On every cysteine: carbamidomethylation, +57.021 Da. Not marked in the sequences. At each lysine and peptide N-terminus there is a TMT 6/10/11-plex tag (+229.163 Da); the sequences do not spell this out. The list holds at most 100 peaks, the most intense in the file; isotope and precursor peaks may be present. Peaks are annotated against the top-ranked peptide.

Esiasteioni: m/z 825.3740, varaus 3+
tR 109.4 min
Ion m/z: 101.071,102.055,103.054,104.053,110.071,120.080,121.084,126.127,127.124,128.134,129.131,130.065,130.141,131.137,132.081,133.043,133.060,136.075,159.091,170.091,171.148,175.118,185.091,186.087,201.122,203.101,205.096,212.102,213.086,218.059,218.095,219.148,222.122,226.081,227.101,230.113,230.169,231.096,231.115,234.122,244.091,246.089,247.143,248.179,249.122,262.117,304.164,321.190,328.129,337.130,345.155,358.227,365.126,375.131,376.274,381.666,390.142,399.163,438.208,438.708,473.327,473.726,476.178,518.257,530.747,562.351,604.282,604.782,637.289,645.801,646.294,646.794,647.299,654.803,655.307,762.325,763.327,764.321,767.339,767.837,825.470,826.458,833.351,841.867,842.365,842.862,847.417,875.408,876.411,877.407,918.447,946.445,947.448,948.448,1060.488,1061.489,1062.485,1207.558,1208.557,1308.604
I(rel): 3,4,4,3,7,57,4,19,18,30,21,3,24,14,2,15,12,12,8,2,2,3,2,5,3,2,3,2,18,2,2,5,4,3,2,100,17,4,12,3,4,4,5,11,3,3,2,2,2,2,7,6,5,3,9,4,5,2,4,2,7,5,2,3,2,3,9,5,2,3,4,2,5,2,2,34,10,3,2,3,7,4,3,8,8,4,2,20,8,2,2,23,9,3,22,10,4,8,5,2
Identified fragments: 101.071 immonium Q, 102.055 immonium E, 104.053 immonium M, 120.080 immonium F, 121.084 immonium F 13C, 126.127 tag reporter, 127.124 tag reporter, 128.134 tag reporter, 129.131 tag reporter, 130.141 tag reporter, 131.137 tag reporter, 133.043 immonium C(cam), 133.060 y1, 186.087 int(AN), 203.101 int(TE-CO), 205.096 int(FG), 212.102 y2-H2O, 213.086 y2-NH3, 218.059 int(GC), 218.095 int(NM-CO), 219.148 int(VF-CO), 226.081 int(EN-H2O), 230.113 y2, 230.169 cleaved tag, 231.096 int(TE), 231.115 int(MV), 234.122 int(NF-CO), 244.091 int(EN), 246.089 int(NM), 247.143 int(VF), 249.122 int(FT), 262.117 int(NF), 304.164 int(VFG), 345.155 int(NMV), 358.227 b1, 365.126 int(FGC), 375.131 int(ENM), 390.142 y3, 476.178 int(TENM), 518.257 b2, 647.299 b3, 762.325 b4, 763.327 b4 13C, 847.417 a5, 875.408 b5, 876.411 b5 13C, 877.407 b5 13C2, 918.447 a6, 946.445 b6, 947.448 b6 13C, 948.448 b6 13C2, 1060.488 b7, 1061.489 b7 13C, 1062.485 b7 13C2, 1207.558 b8, 1208.557 b8 13C, 1308.604 b9
Possible identities:
1. QCEDLANFTENMVVFGCPN | 0.99
Formula: C102[13C]4H161N26[15N]O35S3
Precursor error: +3.5 ppm
Intensity explained: 77%
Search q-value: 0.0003
Source protein: Complement C3 (C3, Q2UVX4)
Location: 1643-1661
Organism: Bos taurus

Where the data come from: Sample origin: Bos taurus. Sample conditions: material: serum. The digesting enzyme was trypsin. These spectra were measured on Q Exactive.